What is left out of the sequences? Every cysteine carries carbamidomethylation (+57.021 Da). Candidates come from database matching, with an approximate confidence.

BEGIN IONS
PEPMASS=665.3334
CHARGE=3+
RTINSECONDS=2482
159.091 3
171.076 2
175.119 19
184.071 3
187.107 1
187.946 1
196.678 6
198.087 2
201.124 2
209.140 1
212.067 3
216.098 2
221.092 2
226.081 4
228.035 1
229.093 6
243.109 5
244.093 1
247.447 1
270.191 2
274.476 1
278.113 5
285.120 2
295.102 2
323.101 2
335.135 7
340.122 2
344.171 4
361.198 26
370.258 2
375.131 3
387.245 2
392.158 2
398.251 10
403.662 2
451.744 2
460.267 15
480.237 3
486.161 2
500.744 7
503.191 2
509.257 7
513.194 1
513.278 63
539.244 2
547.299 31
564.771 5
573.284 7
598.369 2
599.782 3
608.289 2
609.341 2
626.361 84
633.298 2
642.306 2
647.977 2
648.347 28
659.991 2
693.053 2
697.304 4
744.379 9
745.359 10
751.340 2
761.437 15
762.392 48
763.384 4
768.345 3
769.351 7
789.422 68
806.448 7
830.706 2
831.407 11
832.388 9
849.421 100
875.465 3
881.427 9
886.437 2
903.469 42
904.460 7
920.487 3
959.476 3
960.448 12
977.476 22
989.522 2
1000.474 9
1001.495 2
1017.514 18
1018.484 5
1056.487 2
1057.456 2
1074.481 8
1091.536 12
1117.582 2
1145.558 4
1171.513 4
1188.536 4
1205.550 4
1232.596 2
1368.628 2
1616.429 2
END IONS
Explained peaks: 159.09 is imm W, 175.12 is y1, 187.11 is int SV, 198.09 is int QS-H2O, 216.10 is int QS, 229.09 is int NN, 243.11 is int NQ, 244.09 is int QD, 270.19 is b2, 278.11 is int YN, 344.17 is y2-NH3, 361.20 is y2, 370.26 is a3, 392.16 is int YNN, 398.25 is b3, 460.27 is y3, 480.24 is y8-H2O 2+, 500.74 is b8-NH3 2+, 509.26 is b8 2+, 513.28 is b4, 547.30 is y4, 564.77 is b9-NH3 2+, 573.28 is b9 2+, 598.37 is a5, 608.29 is b10-NH3 2+, 609.34 is b5-NH3, 626.36 is b5, 648.35 is y5, 744.38 is y6-H2O, 745.36 is y6-NH3, 762.39 is y6, 789.42 is b6, 831.41 is y7-H2O, 832.39 is y7-NH3, 849.42 is y7, 886.44 is b7-NH3, 903.47 is b7, 959.48 is y8-H2O, 960.45 is y8-NH3, 977.48 is y8, 989.52 is a8, 1000.47 is b8-NH3, 1017.51 is b8, 1091.54 is y9, 1117.58 is a9, 1145.56 is b9, 1188.54 is y10-NH3, 1205.55 is y10, 1232.60 is b10, 1368.63 is y11
Assignment: RLQDLYNNQSNTSVWR
Estimated confidence: 99%
Modified residues: none
Precursor mass error: +0.9 ppm
Intensity explained: 82%
Cleavages seen: 14 of 15
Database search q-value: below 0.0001
Source protein: Tyrosine specific protein phosphatases domain-containing protein (SMACR_01950, A0A8S8ZKK4)
Species: Sordaria macrospora
Measured neutral mass: 1992.978 Da
Order not shown by the fragments: R1-L2

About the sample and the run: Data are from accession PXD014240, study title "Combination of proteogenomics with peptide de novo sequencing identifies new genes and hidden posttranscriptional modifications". Source species: Sordaria macrospora. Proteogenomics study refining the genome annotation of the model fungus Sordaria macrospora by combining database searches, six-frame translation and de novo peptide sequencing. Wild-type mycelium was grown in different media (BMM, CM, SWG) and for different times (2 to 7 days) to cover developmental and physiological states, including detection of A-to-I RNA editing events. Sample details: strain: R19027 (wild type); genotype: wild type; genome: PRJNA391581; material: mycelium; time: 7 days; medium: BMM liquid medium; method: trypsin digestion, pH 8. Digested with trypsin.